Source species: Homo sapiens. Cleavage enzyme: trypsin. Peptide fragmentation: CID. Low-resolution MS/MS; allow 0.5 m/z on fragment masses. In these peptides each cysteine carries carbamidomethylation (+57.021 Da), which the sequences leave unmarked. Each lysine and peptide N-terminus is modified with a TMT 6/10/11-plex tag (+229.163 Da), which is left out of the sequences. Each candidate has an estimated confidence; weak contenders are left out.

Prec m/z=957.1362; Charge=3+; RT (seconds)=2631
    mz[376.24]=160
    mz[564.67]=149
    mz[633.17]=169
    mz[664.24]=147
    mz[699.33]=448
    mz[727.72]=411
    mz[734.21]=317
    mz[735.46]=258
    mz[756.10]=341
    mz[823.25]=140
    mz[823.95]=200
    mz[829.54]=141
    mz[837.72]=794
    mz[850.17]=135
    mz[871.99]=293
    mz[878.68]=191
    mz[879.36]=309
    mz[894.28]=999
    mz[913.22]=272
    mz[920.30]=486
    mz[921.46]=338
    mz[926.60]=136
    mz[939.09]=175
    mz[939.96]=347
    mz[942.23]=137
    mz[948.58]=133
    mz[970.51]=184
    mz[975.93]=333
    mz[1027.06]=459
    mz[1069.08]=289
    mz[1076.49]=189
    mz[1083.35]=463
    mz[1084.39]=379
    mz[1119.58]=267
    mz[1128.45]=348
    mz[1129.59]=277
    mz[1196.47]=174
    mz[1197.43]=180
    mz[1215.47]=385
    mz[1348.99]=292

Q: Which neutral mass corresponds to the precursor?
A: Take the m/z, subtract 1.00728, multiply what remains by 3, and you get 2868.387 Da.

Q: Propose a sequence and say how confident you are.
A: {"HAIAIDYDPVEGYIYWTDDEVR": "99%"}

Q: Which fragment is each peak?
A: b8(2+) at 564.67, y5 at 633.17, b11(2+) at 727.72, y6 at 734.21, b5 at 735.46, b12(2+) at 756.10, y13(2+) at 823.25, b13(2+) at 837.72, b14(2+) at 894.28, y7 at 920.30, y7 isotope at 921.46, b15(2+) at 975.93, y8 at 1083.35, y8 isotope at 1084.39, b8 at 1128.45, b8 isotope at 1129.59, y9 at 1196.47